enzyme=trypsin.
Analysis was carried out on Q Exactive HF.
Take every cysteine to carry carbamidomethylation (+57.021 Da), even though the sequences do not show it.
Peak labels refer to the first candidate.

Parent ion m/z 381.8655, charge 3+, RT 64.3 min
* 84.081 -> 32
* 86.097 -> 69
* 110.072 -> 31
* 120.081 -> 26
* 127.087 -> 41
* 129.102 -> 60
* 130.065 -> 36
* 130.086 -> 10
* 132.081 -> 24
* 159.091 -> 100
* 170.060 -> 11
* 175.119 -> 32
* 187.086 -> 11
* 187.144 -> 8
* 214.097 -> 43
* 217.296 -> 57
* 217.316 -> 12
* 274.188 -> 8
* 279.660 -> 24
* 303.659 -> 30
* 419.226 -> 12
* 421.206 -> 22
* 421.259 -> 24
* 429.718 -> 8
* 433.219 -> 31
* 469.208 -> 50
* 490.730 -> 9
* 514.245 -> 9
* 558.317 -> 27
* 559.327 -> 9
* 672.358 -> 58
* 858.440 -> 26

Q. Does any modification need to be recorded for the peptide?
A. No, none to report.

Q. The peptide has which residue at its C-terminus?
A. Arginine, written R.

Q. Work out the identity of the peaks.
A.
- W immonium, 159.091
- y5, 672.358
- y1, 175.119
- H immonium, 110.072
- y4, 558.317
- F immonium, 120.081
- y6, 858.440
- y3, 421.259
- y4++, 279.660
- y6-NH3++, 421.206
- y7-NH3++, 514.245
- y6++, 429.718
- y2, 274.188

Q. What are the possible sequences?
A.
- VWWNHFVR (98%)

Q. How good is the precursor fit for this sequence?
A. Against the calculated m/z of 381.8664, the error is -2.4 ppm.

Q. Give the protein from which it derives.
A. serine-type D-Ala-D-Ala carboxypeptidase (pbp3, A0AAX1K1I9), residues 400 to 407.

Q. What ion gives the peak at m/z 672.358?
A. At m/z 672.358 the ion is y5, which denotes the last 5 residues (NHFVR), charge 1+.

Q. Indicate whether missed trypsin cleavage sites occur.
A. Missed sites: 0.